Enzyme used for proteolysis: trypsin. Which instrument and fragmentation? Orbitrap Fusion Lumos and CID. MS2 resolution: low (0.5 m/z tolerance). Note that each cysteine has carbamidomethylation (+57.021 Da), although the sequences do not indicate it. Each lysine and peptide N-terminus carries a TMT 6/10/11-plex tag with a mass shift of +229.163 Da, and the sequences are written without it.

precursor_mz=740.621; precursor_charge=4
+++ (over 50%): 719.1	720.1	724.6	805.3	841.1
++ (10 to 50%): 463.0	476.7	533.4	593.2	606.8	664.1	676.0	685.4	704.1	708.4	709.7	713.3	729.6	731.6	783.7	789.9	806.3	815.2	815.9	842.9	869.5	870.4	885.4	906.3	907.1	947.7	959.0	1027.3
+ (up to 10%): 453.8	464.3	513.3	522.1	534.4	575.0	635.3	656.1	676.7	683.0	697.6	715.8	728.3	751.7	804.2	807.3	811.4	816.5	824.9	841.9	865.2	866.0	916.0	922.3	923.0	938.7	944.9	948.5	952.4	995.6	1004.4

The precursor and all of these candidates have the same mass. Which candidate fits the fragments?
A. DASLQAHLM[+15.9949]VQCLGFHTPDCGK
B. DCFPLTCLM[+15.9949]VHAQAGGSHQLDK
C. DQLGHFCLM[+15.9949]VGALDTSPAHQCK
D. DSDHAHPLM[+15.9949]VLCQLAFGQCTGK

A (DASLQAHLM[+15.9949]VQCLGFHTPDCGK). Matched b and y ions per candidate: 25 for A, 3 for B, 6 for C and 8 for D.

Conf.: firm
Identified fragments: [(453.8, "y6 2+"), (476.7, "b7 2+"), (533.4, "b8 2+"), (593.2, "y3"), (606.8, "b9 2+"), (685.4, "b16 3+"), (708.4, "y4"), (719.1, "b17 3+"), (720.1, "b11 2+"), (805.3, "y5"), (806.3, "y5 isotope"), (824.9, "y12 2+"), (885.4, "b14 2+"), (906.3, "y6"), (952.4, "b7"), (959.0, "b15 2+"), (1004.4, "y15 2+"), (1027.3, "b16 2+")]